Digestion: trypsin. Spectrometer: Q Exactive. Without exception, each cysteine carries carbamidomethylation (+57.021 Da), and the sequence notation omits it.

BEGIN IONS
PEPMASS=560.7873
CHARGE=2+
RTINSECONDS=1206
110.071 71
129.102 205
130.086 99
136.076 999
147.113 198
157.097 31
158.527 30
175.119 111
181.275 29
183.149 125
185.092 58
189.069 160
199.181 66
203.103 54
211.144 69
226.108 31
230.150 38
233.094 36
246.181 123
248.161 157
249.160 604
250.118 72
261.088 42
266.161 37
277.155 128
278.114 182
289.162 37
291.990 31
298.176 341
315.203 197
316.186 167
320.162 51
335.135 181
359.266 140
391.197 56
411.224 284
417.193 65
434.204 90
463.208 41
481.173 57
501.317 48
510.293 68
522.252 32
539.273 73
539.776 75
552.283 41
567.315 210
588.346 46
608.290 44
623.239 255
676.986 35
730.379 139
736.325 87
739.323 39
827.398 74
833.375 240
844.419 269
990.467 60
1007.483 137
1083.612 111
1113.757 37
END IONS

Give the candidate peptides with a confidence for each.
LYNYGVYTK - 0.99

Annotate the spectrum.
| m/z | ion |
|---|---|
| 147.113 | y1 |
| 248.161 | y2 |
| 411.224 | y3 |
| 510.293 | y4 |
| 567.315 | y5 |
| 730.379 | y6 |
| 844.419 | y7 |
| 1007.483 | y8 |
| 277.155 | b2 |
| 391.197 | b3 |
| 129.102 | y1-H2O |
| 130.086 | y1-NH3 |
| 230.150 | y2-H2O |
| 827.398 | y7-NH3 |
| 249.160 | a2 |
| 157.097 | int(GV) |
| 250.118 | int(YN-CO) |
| 278.114 | int(YN) |
| 320.162 | int(YGV) |
| 335.135 | int(NYG) |
| 434.204 | int(NYGV) |
| 136.076 | Imm-Y |

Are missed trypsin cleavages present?
Missed cleavages: none.

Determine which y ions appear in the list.
y1, y2, y3, y4, y5, y6, y7 and y8.

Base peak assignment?
For m/z 136.076, the assignment is Imm-Y: the immonium ion of tyrosine.

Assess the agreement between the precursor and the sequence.
Calculation gives m/z 560.7873, hence an error of 0.0 ppm.